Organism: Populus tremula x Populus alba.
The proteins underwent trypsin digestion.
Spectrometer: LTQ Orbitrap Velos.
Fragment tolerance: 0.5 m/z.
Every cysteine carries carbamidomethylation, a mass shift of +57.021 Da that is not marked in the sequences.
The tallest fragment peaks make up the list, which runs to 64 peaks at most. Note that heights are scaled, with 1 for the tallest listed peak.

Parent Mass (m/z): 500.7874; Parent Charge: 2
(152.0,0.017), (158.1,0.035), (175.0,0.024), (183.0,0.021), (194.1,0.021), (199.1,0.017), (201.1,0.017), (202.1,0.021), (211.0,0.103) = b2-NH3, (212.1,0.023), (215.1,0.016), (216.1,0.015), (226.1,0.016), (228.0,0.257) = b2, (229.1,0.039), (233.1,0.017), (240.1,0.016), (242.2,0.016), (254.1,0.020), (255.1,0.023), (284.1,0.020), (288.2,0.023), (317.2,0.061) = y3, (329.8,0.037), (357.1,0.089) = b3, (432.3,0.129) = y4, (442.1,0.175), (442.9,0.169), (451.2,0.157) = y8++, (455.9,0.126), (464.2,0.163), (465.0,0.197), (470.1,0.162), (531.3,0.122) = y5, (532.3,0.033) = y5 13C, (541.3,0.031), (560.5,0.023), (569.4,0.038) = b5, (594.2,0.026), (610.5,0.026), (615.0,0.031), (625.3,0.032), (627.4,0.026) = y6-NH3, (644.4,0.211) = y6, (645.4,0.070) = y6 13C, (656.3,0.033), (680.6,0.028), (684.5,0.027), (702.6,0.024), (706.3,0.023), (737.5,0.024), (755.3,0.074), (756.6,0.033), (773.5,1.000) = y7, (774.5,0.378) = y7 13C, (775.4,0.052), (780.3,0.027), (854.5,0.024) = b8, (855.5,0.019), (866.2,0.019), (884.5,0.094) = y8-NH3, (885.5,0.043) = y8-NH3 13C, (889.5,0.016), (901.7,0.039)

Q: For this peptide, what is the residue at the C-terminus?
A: That is lysine (K).

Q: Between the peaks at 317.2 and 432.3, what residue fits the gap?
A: The gap comes to 115.1. The residue that fits is aspartate (D), residue mass 115.0.

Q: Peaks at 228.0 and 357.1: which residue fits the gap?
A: Gap 129.1: glutamate (E), residue mass 129.0.

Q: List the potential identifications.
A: VQELVDGIK (99%)

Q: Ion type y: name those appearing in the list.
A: y3, y4, y5, y6, y7 and y8.

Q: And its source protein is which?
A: FAD-binding PCMH-type domain-containing protein (POPTR_016G040300, B9IHU5, Populus trichocarpa), residues 190 to 198 (not unique: other genes encoding it, 2).

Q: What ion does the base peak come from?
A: The peak at m/z 773.5 is the ion y7, which here means the last 7 residues (ELVDGIK), charge 1+.